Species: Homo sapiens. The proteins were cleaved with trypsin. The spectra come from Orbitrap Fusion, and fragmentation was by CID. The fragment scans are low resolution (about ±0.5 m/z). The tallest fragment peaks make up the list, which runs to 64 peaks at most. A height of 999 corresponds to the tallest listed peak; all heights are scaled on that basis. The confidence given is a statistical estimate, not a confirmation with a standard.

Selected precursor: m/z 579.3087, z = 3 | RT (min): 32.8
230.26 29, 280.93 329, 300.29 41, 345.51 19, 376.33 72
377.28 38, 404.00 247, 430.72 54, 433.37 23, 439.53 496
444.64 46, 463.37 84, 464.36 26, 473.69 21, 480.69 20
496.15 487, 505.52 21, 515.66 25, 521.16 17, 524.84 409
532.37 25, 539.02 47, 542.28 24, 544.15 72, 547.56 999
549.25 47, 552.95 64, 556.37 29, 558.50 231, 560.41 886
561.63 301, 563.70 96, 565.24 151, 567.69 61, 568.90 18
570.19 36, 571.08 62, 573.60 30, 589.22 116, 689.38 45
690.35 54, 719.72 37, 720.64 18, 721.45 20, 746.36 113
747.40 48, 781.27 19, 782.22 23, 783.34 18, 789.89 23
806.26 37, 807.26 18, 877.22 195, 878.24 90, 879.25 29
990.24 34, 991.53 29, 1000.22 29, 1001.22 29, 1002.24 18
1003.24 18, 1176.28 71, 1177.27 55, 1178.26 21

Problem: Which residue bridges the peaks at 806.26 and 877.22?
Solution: Peak-to-peak difference 70.96; matches alanine (A), residue mass 71.04.

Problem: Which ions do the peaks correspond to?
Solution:
- 376.33: y(1)+
- 463.37: y(2)+
- 560.41: y(3)+
- 280.93: y(3)++
- 689.38: y(4)+
- 746.36: y(5)+
- 558.50: y(9)++
- 806.26: b(5)+
- 404.00: b(5)++
- 877.22: b(6)+
- 439.53: b(6)++
- 496.15: b(7)++
- 589.22: b(9)++
- 542.28: y(3)-H2O+
- 464.36: y(2)+ isotope
- 747.40: y(5)+ isotope
- 807.26: b(5)+ isotope
- 878.24: b(6)+ isotope

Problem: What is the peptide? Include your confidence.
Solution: [TMT6plex]-M[Oxidation]PM[Oxidation]NAALGEPSK[TMT6plex] (firm)

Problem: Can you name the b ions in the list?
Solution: b5, b6, b7 and b9.